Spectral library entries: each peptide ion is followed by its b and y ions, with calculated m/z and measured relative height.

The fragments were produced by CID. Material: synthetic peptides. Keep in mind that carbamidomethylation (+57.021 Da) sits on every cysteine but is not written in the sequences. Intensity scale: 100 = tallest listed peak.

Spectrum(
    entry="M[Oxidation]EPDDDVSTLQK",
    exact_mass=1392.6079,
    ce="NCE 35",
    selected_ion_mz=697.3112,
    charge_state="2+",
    peaks={275.171: (4.4, "y2+"), 277.085: (15.8, "b2+"), 338.205: (1.7, "y6++"), 374.138: (2.0, "b3+"), 388.255: (8.2, "y3+"), 453.232: (0.9, "y8++"), 489.165: (7.9, "b4+"), 489.303: (7.9, "y4+"), 559.272: (69.9, "y10++"), 576.335: (9.0, "y5+"), 604.192: (11.2, "b5+"), 623.794: (1.7, "y11++"), 675.404: (25.3, "y6+"), 719.219: (4.1, "b6+"), 790.430: (10.6, "y7+"), 818.287: (7.1, "b7+"), 905.319: (10.9, "b8+"), 905.457: (10.9, "y8+"), 1006.367: (2.5, "b9+"), 1020.484: (8.3, "y9+"), 1117.537: (100.0, "y10+"), 1119.451: (4.9, "b10+"), 1246.580: (1.5, "y11+"), 1247.510: (5.9, "b11+")}
)

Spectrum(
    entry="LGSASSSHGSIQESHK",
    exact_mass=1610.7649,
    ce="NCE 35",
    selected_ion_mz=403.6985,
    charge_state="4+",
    peaks={142.589: (0.2, "y2++"), 147.113: (2.1, "y1+"), 167.420: (0.2, "y4+++"), 171.113: (26.7, "b2+"), 186.106: (4.6, "y3++"), 210.106: (0.1, "y5+++"), 247.801: (0.1, "y6+++"), 250.627: (0.8, "y4++"), 258.145: (4.6, "b3+"), 284.172: (1.5, "y2+"), 314.656: (5.8, "y5++"), 329.182: (1.5, "b4+"), 341.505: (10.3, "y9+++"), 364.172: (2.0, "b8++"), 370.516: (1.7, "y10+++"), 371.198: (18.1, "y6++"), 371.204: (18.1, "y3+"), 392.683: (1.7, "b9++"), 399.527: (0.1, "y11+++"), 414.714: (0.9, "y7++"), 428.537: (35.2, "y12+++"), 436.199: (3.5, "b10++"), 443.225: (12.1, "y8++"), 452.216: (42.9, "y13+++"), 481.227: (100.0, "y14+++"), 489.227: (53.9, "b15+++"), 492.741: (14.5, "b11++"), 511.754: (7.9, "y9++"), 555.270: (8.7, "y10++"), 556.770: (3.2, "b12++"), 590.278: (2.3, "b7+"), 598.786: (12.8, "y11++"), 621.291: (1.4, "b13++"), 628.305: (5.0, "y5+"), 642.302: (89.1, "y12++"), 664.807: (0.2, "b14++"), 677.821: (34.7, "y13++"), 721.337: (0.3, "y14++"), 727.337: (0.3, "b8+"), 741.389: (0.5, "y6+"), 784.358: (0.1, "b9+"), 828.421: (0.2, "y7+"), 871.390: (1.3, "b10+"), 885.442: (0.6, "y8+"), 984.474: (0.2, "b11+")}
)

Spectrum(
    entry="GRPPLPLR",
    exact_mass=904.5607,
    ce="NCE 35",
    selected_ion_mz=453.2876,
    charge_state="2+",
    peaks={175.119: (9.8, "y1+"), 204.621: (0.1, "b4++"), 214.130: (29.1, "b2+"), 249.674: (0.1, "y4++"), 261.163: (0.1, "b5++"), 288.203: (0.1, "y2+"), 298.200: (0.9, "y5++"), 309.690: (1.8, "b6++"), 311.183: (0.3, "b3+"), 346.726: (23.9, "y6++"), 366.232: (1.1, "b7++"), 385.256: (2.9, "y3+"), 408.235: (0.1, "b4+"), 424.777: (2.1, "y7++"), 498.340: (0.6, "y4+"), 521.319: (8.7, "b5+"), 595.393: (3.5, "y5+"), 618.372: (0.2, "b6+"), 692.445: (100.0, "y6+"), 731.456: (19.5, "b7+"), 848.547: (0.1, "y7+")}
)